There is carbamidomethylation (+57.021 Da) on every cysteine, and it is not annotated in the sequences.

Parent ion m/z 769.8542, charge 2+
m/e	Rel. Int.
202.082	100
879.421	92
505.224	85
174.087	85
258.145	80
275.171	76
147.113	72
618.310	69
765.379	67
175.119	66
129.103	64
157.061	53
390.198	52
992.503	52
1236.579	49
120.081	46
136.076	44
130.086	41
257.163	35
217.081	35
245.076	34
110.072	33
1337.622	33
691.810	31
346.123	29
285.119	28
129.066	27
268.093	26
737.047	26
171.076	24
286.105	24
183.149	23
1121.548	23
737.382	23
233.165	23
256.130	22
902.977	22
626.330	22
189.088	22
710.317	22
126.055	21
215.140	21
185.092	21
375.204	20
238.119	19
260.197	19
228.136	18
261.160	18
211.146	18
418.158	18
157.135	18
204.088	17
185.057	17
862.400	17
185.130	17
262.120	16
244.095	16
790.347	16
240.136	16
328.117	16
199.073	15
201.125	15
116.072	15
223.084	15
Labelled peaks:
120.081 F immonium
129.103 y1-H2O
130.086 y1-NH3
147.113 y1
171.076 internal ST-H2O
174.087 a2
185.057 b2-NH3
189.088 internal ST
199.073 internal TD-H2O
202.082 b2
217.081 internal TD
228.136 internal LN
233.165 internal FL-CO
244.095 internal DQ
245.076 internal DE
257.163 y2-H2O
258.145 y2-NH3
261.160 internal FL
262.120 internal NF
275.171 y2
285.119 b3-H2O
286.105 b3-NH3
328.117 internal TDE-H2O
346.123 internal TDE
375.204 internal LNF
390.198 y3
418.158 b4
505.224 y4
618.310 y5
765.379 y6
862.400 y7-NH3
879.421 y7
992.503 y8
1121.548 y9
1236.579 y10
1337.622 y11
Ranked matches: {"NSTDELNFLDDQK": "99%"}
Formula: C64H99N17O27
Precursor mass error: +2.7 ppm
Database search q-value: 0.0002
Protein: Nuclear Pore complex Protein (npp-3, Q21436)
Residues: 375-387
Order not fixed by the main ion series: N1-S2

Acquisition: Species listed for the study: Caenorhabditis elegans and Homo sapiens. The digestion used trypsin. These are HCD spectra acquired on Q Exactive HF.